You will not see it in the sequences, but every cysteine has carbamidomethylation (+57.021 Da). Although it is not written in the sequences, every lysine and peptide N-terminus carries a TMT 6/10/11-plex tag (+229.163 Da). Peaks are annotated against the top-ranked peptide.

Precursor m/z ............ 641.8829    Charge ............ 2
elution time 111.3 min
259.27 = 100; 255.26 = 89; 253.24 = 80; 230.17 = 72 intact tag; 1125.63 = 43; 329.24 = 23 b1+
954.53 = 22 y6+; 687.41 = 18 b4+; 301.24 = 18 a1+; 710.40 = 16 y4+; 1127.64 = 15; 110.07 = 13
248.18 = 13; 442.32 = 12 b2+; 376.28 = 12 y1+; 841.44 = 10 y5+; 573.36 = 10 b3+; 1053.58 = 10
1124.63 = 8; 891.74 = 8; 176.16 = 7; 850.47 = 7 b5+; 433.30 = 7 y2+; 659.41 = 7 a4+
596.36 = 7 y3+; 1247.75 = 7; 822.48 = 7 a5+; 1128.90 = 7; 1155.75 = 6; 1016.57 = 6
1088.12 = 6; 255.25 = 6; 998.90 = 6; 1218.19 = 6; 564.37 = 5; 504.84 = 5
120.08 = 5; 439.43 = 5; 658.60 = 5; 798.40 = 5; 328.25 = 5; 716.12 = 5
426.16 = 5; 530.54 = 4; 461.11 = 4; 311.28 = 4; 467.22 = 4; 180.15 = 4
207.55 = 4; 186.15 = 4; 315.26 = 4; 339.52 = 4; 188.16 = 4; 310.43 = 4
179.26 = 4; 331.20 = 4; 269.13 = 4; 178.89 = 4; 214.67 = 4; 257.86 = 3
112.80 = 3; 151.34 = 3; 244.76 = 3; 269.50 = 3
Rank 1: VLMNYGK (0.99)
PTMs: only the fixed ones; Formula: C53[13C]8H101N11[15N]2O14S; Monoisotopic mass: 1281.7521 Da; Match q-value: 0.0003; Residues the ladder does not order: none

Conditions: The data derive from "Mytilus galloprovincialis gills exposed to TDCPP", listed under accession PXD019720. Organism(s): Mytilus galloprovincialis. Experimental condition: run type: fraction series; material: gills; mixed conditions: control, solvent control (acetone) and TDCPP 10 µg/L at 7 and 28 days; extract: high pH reversed-phase peptide fraction; fraction: fraction 8. Protease used: trypsin. Instrument for these spectra: LTQ Orbitrap Elite.